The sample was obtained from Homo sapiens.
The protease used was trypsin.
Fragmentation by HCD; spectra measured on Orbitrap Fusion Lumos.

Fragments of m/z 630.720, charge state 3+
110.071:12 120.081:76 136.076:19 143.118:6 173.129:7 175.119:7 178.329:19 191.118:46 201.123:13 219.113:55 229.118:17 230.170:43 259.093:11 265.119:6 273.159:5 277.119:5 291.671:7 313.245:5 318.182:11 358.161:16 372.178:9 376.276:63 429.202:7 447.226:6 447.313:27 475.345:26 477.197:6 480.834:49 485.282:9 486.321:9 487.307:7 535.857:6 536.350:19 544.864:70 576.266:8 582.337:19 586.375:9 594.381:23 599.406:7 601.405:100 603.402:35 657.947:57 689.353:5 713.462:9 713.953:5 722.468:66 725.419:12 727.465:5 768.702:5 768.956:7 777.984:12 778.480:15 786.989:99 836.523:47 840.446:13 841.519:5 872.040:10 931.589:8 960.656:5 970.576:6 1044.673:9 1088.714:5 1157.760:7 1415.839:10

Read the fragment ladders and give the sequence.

Since the precursor at m/z 630.720 has charge 3+, its neutral mass is 1889.138 Da.

y series, C-terminal end first, starting from the mass of water plus a proton (19.018):
y1 376.276: +357.258 = K(+229.16)
y2 475.345: +99.069 = V
y3 603.402: +128.057 = Q
y4 960.656: +357.254 = K(+229.16)
y5 1088.714: +128.058 = Q
Gap from the last y ion to MH+: 801.43 = an unresolved gap

The b series is read from the N-terminus and starts from a proton (1.007):
b2 219.113: +218.106 = a gap, perhaps A + F
b3 318.182: +99.069 = V
b4 447.226: +129.044 = E
b5 576.266: +129.040 = E
b6 689.353: +113.087 = L/I

The complement of y 1088.714 lies 113.09 from b 689.353: L/I

Putting the steps together: [218.106]VEELLQK[+229.1629]QVK[+229.1629]. This is not a full sequence. Leu and Ile weigh the same, so both are written L.

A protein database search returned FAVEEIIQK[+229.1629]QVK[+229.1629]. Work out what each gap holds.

218.106 Da is FA, whose residues add up to 218.106.
Whole peptide: calculated 1889.139 Da, measured 1889.138.

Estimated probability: 0.99
Peaks accounted for: 376.276: y1, 475.345: y2, 603.402: y3, 960.656: y4, 480.834: y4++, 1088.714: y5, 544.864: y5++, 601.405: y6++, 657.947: y7++, 722.468: y8++, 786.989: y9++, 836.523: y10++, 872.040: y11++, 219.113: b2, 318.182: b3, 447.226: b4, 576.266: b5, 689.353: b6, 586.375: y3-NH3, 536.350: y5-NH3++, 713.462: y8-H2O++, 713.953: y8-NH3++, 777.984: y9-H2O++, 778.480: y9-NH3++, 191.118: a2, 201.123: internal VE-CO, 229.118: internal VE, 259.093: internal EE, 358.161: internal VEE, 372.178: internal EEI, 486.321: internal QK[+229.1629], 599.406: internal IQK[+229.1629], 727.465: internal IQK[+229.1629]Q, 120.081: imm. F, 230.170: intact tag